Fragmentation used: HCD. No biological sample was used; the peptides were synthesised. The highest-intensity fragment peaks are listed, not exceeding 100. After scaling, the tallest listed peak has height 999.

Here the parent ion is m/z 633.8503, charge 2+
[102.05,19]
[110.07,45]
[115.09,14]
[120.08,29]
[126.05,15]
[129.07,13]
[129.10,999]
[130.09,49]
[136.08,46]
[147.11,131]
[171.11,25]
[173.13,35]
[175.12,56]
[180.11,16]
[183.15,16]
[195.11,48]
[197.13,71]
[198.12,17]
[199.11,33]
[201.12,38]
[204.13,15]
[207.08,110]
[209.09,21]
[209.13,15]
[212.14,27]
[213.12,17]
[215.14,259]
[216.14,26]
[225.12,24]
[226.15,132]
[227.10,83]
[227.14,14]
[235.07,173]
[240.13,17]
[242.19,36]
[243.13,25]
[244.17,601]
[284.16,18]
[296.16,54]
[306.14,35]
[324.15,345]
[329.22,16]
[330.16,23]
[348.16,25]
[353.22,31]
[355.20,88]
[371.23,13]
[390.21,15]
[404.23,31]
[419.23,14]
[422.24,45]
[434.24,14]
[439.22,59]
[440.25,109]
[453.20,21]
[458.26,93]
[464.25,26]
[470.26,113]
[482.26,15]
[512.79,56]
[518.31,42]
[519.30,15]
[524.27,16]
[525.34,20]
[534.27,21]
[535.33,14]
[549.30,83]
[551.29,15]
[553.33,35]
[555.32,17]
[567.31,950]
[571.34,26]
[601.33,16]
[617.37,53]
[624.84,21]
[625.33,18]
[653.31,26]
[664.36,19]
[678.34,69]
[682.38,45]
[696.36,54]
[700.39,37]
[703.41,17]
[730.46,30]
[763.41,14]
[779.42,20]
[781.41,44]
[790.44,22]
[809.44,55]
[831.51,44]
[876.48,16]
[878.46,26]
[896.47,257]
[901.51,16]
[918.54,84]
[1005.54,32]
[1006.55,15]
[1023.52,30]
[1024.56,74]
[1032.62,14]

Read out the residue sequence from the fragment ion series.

At charge 2+, a precursor m/z of 633.8503 gives a neutral mass of 1265.686 Da.

y ions in order from the C-terminus, measured from water plus a proton (19.018):
y1 147.11: +128.09 = K
y2 244.17: +97.06 = P
y4 470.26: +226.09 = a gap (could be E + P, in either order)
y5 567.31: +97.05 = P
y6 696.36: +129.05 = E
y7 809.44: +113.08 = L/I
y8 896.47: +87.03 = S
y9 1024.56: +128.09 = K
How far from the last y ion to MH+? 242.13 = a gap (could be E + L/I, or K + N, in either order)

For the b series, read from the N-terminus and start from a proton (1.007):
b2 243.13: +242.12 = a gap (could be E + L/I, or K + N, in either order)
b3 371.23: +128.10 = K
b4 458.26: +87.03 = S
b5 571.34: +113.08 = L/I
b6 700.39: +129.05 = E

These singly charged ions give only part of the sequence: [gap 242.12]KSLEP[gap 226.09]PK. Mass does not tell L from I, so L stands for either.

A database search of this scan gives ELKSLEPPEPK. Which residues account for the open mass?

The gap of 242.12 is EL, calculated 242.127.
The gap of 226.09 is PE, calculated 226.095.
Peptide mass: 1265.687 Da (calculated).

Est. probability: 0.99
Peak assignments:
ion	m/z
a1	102.05
y1-H2O	129.10
y1-NH3	130.09
y1	147.11
internal SL-CO	173.13
internal PP	195.11
internal EP-CO	199.11
internal SL	201.12
internal EP-H2O	209.09
a2	215.14
b2-H2O	225.12
y2-H2O	226.15
internal EP	227.10
y2-NH3	227.14
internal LK	242.19
b2	243.13
y2	244.17
y5++	284.16
internal EPP-H2O	306.14
internal EPP	324.15
internal LKS	329.22
internal SLE	330.16
b3-H2O	353.22
y3-H2O	355.20
b3	371.23
b7-H2O++	390.21
b4-H2O	440.25
internal EPPE	453.20
b4	458.26
y4	470.26
y9++	512.79
y5-H2O	549.30
b5-H2O	553.33
y5	567.31
b5	571.34
prec-H2O++	624.84
prec-NH3++	625.33
y6-H2O	678.34
b6-H2O	682.38
y6	696.36
b6	700.39
b7-H2O	779.42
y7	809.44
b8-H2O	876.48
y8-H2O	878.46
y8	896.47
y9-H2O	1006.55
y9	1024.56